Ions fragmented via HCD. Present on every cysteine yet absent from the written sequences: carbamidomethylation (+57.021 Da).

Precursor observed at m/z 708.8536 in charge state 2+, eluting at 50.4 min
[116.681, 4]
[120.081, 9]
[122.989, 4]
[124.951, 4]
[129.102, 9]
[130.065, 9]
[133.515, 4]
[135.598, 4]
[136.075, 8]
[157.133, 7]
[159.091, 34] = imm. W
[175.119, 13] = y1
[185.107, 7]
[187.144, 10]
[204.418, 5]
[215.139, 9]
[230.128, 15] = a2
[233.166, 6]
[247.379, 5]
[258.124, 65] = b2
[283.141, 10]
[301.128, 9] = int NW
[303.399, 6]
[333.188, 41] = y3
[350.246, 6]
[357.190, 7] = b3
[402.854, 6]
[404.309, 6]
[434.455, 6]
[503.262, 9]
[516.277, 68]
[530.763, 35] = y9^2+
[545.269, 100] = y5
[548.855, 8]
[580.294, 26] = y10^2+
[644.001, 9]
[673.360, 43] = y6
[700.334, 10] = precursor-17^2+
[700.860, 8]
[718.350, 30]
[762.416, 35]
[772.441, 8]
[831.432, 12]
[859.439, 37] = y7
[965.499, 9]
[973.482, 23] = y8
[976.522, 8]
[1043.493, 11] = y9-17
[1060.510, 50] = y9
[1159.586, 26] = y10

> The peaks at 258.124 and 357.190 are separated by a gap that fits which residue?
The step is 99.066; valine (V) has residue mass 99.068 and matches it.

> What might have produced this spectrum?
WAVSNWKPDSAR
Chance of being right: 0.99
Other possibilities: none found